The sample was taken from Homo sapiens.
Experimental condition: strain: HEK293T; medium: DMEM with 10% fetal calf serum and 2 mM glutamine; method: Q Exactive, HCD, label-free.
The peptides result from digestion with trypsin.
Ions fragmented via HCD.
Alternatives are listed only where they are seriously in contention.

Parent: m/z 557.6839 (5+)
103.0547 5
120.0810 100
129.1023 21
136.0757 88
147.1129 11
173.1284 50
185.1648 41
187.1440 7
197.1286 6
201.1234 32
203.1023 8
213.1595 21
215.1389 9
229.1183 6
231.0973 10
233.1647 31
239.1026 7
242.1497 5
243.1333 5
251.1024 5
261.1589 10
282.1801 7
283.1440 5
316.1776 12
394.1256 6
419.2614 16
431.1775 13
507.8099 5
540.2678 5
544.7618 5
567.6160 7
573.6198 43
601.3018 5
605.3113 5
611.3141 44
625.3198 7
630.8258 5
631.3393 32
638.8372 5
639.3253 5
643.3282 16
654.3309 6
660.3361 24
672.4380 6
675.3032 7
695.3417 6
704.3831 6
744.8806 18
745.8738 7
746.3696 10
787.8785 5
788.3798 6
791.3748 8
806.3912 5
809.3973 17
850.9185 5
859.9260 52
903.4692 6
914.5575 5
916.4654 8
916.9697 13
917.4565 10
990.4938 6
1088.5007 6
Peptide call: VLSLDDYFITEVEKEEKDPDSGKK 99%
Molecular formula: C123H194N28O45
Theoretical neutral mass: 2783.3753 Da
Precursor mass error: +2.8 ppm
Bond coverage: 14 of 23
Protein match: YLP motif-containing protein 1 (YLPM1, P49750)
Order taken from the database: V1-L2, S3-L4, K14-K17, P19-D20, S21-K23
Assignments:
| m/z | ion |
|---|---|
| 120.0810 | immonium F |
| 136.0757 | immonium Y |
| 859.9260 | y15 2+ |
| 173.1284 | int. LS-CO |
| 611.3141 | y16 3+ |
| 573.6198 | y15 3+ |
| 185.1648 | a2 |
| 201.1234 | int. LS |
| 631.3393 | y6 |
| 233.1647 | int. FI-CO |
| 660.3361 | y17 3+ |
| 213.1595 | b2 |
| 129.1023 | y1-H2O |
| 744.8806 | y13 2+ |
| 809.3973 | y14 2+ |
| 643.3282 | b6 |
| 419.2614 | y4 |
| 431.1775 | int. SLDD |
| 916.9697 | y16 2+ isotope |
| 316.1776 | y6 2+ |
| 147.1129 | y1 |
| 261.1589 | int. FI |
| 746.3696 | y7 |
| 231.0973 | int. TE |
| 215.1389 | int. IT |
| 203.1023 | int. TE-CO |
| 791.3748 | y20 3+ |
| 916.4654 | y16 2+ |
| 282.1801 | b3-H2O |
| 187.1440 | int. IT-CO |
| 625.3198 | b6-H2O |
| 788.3798 | b7-H2O |
| 394.1256 | int. DDY |
| 695.3417 | y12 2+ |
| 229.1183 | int. LD |
| 197.1286 | int. IT-H2O |
| 850.9185 | y15-H2O 2+ |
| 806.3912 | b7 |
| 630.8258 | y11 2+ |